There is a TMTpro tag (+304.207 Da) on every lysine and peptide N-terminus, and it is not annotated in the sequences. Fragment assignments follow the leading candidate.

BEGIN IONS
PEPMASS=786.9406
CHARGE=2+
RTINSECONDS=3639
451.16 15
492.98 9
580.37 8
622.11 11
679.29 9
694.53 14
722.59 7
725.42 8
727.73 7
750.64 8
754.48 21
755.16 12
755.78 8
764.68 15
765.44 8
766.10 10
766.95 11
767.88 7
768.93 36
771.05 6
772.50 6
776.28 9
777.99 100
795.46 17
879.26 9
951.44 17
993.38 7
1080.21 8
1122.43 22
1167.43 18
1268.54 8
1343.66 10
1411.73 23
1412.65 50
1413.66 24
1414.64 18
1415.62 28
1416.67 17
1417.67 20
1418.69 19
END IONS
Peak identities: y1 451.16, b2 492.98, y2 580.37, b3 622.11, b4 679.29, p-H2O^2+ 777.99, y4 795.46, b6 879.26, y6 951.44, b7 993.38, y7 1080.21, b8 1122.43, y8 1167.43
Proposed sequence: TSEGVTNEK
Confidence in the match: 0.99
Elemental formula: C54[13C]14H115N13[15N]4O24 | Precursor mass error: +0.9 ppm | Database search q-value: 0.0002 | Protein: Peptidyl-prolyl cis-trans isomerase FKBP5 (FKBP5, Q13451) | Protein's organism: Homo sapiens | Order taken from the database: none

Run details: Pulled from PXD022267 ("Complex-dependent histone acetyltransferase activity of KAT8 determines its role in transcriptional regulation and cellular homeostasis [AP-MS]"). Source species: Homo sapiens. The study examines how the acetyltransferase KAT8 acts within the NSL and MSL complexes in human cells. For this interactome part, FLAG-tagged NSL complex members (KANSL2, KANSL3, KAT8) were immunoprecipitated from THP-1 cells and compared with parental THP-1 cells, four replicates each, multiplexed with TMTpro. Experimental condition: strain: THP-1; material: cells, anti-FLAG immunoprecipitate; treatment: anti-FLAG pull-down; mixed bait: parental, FLAG-KANSL2, FLAG-KANSL3, FLAG-KAT8. Protease used: trypsin. MS instrument: Orbitrap Fusion Lumos | fragmentation: CID. Fragment masses are of low resolution, good to about 0.5 m/z.